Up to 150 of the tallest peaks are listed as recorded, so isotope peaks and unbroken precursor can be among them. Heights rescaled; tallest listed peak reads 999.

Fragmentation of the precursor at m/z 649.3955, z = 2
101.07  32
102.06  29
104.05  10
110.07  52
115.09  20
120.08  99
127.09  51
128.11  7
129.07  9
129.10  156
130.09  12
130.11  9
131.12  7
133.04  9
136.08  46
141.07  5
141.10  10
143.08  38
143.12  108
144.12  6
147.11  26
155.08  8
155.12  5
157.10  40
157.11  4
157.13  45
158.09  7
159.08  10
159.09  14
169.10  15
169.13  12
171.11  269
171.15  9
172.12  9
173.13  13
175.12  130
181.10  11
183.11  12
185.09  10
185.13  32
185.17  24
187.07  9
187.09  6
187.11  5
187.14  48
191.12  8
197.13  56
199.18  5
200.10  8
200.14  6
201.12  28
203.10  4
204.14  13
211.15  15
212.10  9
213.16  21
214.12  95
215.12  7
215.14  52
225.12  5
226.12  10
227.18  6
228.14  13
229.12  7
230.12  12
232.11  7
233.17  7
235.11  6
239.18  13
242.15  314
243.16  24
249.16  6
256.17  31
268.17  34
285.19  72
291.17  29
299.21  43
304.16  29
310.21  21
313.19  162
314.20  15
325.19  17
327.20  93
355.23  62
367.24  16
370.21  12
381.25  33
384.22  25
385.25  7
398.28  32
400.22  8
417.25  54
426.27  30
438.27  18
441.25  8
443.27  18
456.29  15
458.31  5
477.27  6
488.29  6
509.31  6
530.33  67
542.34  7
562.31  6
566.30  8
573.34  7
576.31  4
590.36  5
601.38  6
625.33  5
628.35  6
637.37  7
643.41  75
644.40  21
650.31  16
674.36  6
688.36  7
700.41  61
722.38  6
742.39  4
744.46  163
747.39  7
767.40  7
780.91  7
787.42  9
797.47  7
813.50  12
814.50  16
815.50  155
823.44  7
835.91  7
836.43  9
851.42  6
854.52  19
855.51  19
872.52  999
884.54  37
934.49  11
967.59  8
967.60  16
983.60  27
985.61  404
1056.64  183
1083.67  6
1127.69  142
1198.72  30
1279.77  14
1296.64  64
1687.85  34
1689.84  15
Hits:
1. VAAALGATLLLER	99%
Modifications: none | Chemical formula: C58H104N16O17 | Precursor mass error: -0.1 ppm | Matched intensity: 70% | Bonds covered: 12 of 12 | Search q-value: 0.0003 | From protein: 5'-methylthioadenosine/S-adenosylhomocysteine nucleosidase (mtnN, A0AB37VM59) | Order taken from the database: none
Interpreted peaks: int GA-CO = 101.07, E immonium = 102.06, int AA-CO = 115.09, int GA = 129.07, int AA = 143.08, a2 = 143.12, a2 13C = 144.12, y1-H2O = 157.11, int AL-CO = 157.13, y1-NH3 = 158.09, b2 = 171.11, b2 13C = 172.12, y1 = 175.12, int AL = 185.13, int TL-CO = 187.14, int TL-H2O = 197.13, int LL-CO = 199.18, int GAT-H2O = 212.10, int AAA = 214.12, int AAA 13C = 215.12, int TL = 215.14, int LL = 227.18, int GAT = 230.12, b3 = 242.15, b3 13C = 243.16, int AAL = 256.17, a4 = 285.19, y2 = 304.16, b4 = 313.19, int AAAL = 327.20, a5 = 398.28, y3-NH3 = 400.22, y3 = 417.25, b5 = 426.27, y4 = 530.33, b8-H2O = 637.37, y5 = 643.41, y6 = 744.46, y7 = 815.50, y8 = 872.52, y9-H2O = 967.60, y9 = 985.61, y10 = 1056.64, y11 = 1127.69, y12 = 1198.72

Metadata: Species of origin: Enterobacter cloacae. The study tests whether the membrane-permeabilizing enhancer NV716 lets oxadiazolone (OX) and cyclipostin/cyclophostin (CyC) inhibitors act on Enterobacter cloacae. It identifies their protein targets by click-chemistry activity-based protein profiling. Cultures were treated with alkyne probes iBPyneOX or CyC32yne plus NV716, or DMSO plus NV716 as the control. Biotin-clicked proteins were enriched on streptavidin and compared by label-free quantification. Cells treated overnight with probe plus NV716 were bead-lysed, clicked to desthiobiotin-PEG3-azide and enriched on streptavidin. Proteins ran briefly into a NuPAGE gel and were trypsin digested. LC-MS/MS ran on a Q Exactive Plus with HCD, label-free quantification. Experimental condition: strain: ATCC 23355; material: cell lysate; extract: streptavidin enrichment of click-labelled proteins. Enzymatic digestion was performed using trypsin. These spectra were measured on Q Exactive Plus. Fragments with a clear isotope pattern were recalculated as singly charged ions.